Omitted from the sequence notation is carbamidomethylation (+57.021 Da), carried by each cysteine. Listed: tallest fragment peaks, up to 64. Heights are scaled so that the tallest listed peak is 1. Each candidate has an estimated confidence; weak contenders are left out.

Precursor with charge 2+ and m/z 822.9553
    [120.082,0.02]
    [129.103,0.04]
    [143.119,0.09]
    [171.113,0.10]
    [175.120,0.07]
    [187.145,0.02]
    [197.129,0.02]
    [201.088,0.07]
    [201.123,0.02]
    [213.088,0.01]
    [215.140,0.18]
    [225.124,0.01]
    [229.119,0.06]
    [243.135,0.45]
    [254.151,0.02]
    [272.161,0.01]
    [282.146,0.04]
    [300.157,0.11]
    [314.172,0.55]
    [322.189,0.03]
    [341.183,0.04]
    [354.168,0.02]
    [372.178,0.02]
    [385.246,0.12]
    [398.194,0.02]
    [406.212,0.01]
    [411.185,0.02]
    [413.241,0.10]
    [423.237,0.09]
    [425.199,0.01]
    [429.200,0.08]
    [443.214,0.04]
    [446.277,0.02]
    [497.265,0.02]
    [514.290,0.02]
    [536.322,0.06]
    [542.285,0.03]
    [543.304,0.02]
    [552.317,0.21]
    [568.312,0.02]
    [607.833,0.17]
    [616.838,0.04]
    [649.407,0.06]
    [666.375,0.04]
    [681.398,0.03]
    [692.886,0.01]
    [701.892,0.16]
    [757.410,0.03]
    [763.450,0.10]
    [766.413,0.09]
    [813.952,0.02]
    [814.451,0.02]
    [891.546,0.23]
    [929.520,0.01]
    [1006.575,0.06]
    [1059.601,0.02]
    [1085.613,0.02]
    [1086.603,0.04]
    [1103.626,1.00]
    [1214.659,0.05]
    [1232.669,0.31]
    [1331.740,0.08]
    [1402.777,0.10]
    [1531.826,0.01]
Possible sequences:
- IEAVEPDKNLITFR: 99%
PTMs: none | Chemical formula: C74H121N19O23 | Calculated monoisotopic mass: 1643.8883 Da | Precursor mass error: +4.7 ppm | Bonds covered: 13 of 13 | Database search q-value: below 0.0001 | Precursor neutral mass: 1643.896 Da | Residues whose order the peaks leave open: none
Peaks accounted for:
    [120.082,0.02] Imm-F
    [129.103,0.04] unassigned
    [143.119,0.09] int. AV-CO
    [171.113,0.10] int. AV
    [175.120,0.07] y1
    [187.145,0.02] unassigned
    [197.129,0.02] unassigned
    [201.088,0.07] int. EA
    [201.123,0.02] int. VE-CO
    [213.088,0.01] int. PD
    [215.140,0.18] a2
    [225.124,0.01] b2-H2O
    [229.119,0.06] int. VE
    [243.135,0.45] b2
    [254.151,0.02] unassigned
    [272.161,0.01] unassigned
    [282.146,0.04] int. EAV-H2O
    [300.157,0.11] int. EAV
    [314.172,0.55] b3
    [322.189,0.03] y2
    [341.183,0.04] int. PDK
    [354.168,0.02] unassigned
    [372.178,0.02] unassigned
    [385.246,0.12] a4
    [398.194,0.02] unassigned
    [406.212,0.01] y3-NH3
    [411.185,0.02] unassigned
    [413.241,0.10] b4
    [423.237,0.09] y3
    [425.199,0.01] unassigned
    [429.200,0.08] int. EAVE
    [443.214,0.04] unassigned
    [446.277,0.02] y7^2
    [497.265,0.02] unassigned
    [514.290,0.02] a5
    [536.322,0.06] y4
    [542.285,0.03] b5
    [543.304,0.02] unassigned
    [552.317,0.21] y9^2
    [568.312,0.02] int. PDKNL
    [607.833,0.17] y10-H2O^2
    [616.838,0.04] y10^2
    [649.407,0.06] y5
    [666.375,0.04] y11^2
    [681.398,0.03] int. PDKNLI
    [692.886,0.01] y12-H2O^2
    [701.892,0.16] y12^2
    [757.410,0.03] y13-H2O^2
    [763.450,0.10] y6
    [766.413,0.09] y13^2
    [813.952,0.02] precursor-H2O^2
    [814.451,0.02] precursor-H2O^2 M+1
    [891.546,0.23] y7
    [929.520,0.01] unassigned
    [1006.575,0.06] y8
    [1059.601,0.02] unassigned
    [1085.613,0.02] y9-H2O
    [1086.603,0.04] y9-NH3
    [1103.626,1.00] y9
    [1214.659,0.05] y10-H2O
    [1232.669,0.31] y10
    [1331.740,0.08] y11
    [1402.777,0.10] y12
    [1531.826,0.01] y13

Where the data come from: Organism of origin: Arabidopsis thaliana. The proteins were cleaved with trypsin. Tandem mass spectra were obtained on Q Exactive.